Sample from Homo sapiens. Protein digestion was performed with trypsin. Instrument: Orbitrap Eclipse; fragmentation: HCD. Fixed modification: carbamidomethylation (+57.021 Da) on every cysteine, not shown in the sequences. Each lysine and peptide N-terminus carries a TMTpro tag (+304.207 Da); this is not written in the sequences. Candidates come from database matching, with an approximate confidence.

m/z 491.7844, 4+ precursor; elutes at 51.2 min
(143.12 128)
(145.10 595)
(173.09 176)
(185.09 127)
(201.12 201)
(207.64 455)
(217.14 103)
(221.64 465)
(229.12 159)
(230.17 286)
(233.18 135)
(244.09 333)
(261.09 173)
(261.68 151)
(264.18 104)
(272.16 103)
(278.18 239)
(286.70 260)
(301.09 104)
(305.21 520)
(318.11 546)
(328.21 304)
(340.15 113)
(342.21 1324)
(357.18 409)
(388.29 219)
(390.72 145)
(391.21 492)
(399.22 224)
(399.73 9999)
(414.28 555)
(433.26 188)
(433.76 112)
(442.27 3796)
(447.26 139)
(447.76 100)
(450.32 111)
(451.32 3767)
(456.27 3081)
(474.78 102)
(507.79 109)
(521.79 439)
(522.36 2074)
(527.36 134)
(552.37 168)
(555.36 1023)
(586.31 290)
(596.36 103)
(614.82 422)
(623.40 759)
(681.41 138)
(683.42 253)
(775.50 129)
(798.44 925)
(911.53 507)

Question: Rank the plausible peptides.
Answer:
#1 HLQDLMEGLTAK 99%

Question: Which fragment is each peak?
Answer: internal TA-CO (145.10), internal TA (173.09), internal DL-CO (201.12), b1++ (221.64), internal DL (229.12), internal QD (244.09), internal ME (261.09), y2++ (261.68), internal GLT (272.16), b2++ (278.18), cleaved tag (305.21), internal MEG (318.11), b3++ (342.21), internal LQD (357.18), b4-H2O++ (390.72), b4-NH3++ (391.21), b4++ (399.73), a1 (414.28), b1 (442.27), b5-H2O++ (447.26), b5-NH3++ (447.76), y1 (451.32), b5++ (456.27), b6++ (521.79), y2 (522.36), a2 (527.36), b2 (555.36), b7++ (586.31), b8++ (614.82), y3 (623.40), b3 (683.42), y5-H2O (775.50), b4 (798.44), b5 (911.53)

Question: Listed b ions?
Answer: b1, b2, b3, b4, b5, b6, b7 and b8.

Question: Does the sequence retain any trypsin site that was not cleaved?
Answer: None were missed.

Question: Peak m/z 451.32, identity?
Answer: m/z 451.32: y1, the last residue (K), charge 1+.

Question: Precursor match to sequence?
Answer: The calculated m/z comes out at 491.7837, for an error of +1.4 ppm.